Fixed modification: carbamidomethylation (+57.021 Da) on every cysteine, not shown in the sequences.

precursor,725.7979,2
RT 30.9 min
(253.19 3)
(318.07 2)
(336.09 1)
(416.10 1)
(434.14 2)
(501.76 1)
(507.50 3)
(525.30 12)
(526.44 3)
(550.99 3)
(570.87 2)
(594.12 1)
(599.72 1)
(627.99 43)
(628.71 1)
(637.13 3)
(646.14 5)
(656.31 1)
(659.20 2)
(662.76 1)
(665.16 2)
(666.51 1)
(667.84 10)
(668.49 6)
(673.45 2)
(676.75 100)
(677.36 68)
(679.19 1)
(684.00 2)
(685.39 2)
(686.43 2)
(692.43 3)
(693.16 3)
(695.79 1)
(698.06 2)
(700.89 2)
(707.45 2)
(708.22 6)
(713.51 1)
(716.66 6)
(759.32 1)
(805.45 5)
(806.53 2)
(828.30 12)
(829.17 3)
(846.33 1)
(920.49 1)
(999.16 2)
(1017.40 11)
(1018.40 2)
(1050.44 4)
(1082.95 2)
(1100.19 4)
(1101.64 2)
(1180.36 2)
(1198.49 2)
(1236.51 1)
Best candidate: HDT[Phospho]PDLS[Phospho]PPRR, near certain
Formula: C54H89N19O24P2
Monoisotopic mass: 1449.5803 Da
Share of listed intensity explained: 57%
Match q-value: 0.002
Neutral mass: 1449.581 Da
Order not fixed by the main ion series: H1-D2, P4-D5, P8-R11
Labelled peaks: precursor-H3PO4^2 = 676.75, b5-H2O = 627.99, b7-H3PO4 = 828.30, y4 = 525.30, y8 = 1017.40, y6 = 805.45, b5 = 646.14, b7-H3PO4 iso1 = 829.17, y9-H3PO4^2 = 550.99, y4 iso1 = 526.44, b2 = 253.19, y5 = 692.43, y6-H3PO4 = 707.45, y8 iso1 = 1018.40, b3 = 434.14, y9 = 1198.49, y6 iso1 = 806.53, b3-H3PO4 = 336.09

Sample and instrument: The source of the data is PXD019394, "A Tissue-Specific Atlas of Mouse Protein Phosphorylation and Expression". The material is from Mus musculus. Conditions of this sample: run type: fraction series; material: testis; extract: phosphopeptides, SCX-IMAC enrichment; fraction: 11. Peptides were generated by digestion with trypsin. MS/MS on LTQ Orbitrap, fragmentation by CID. Expect fragment mass errors of up to 0.5 m/z.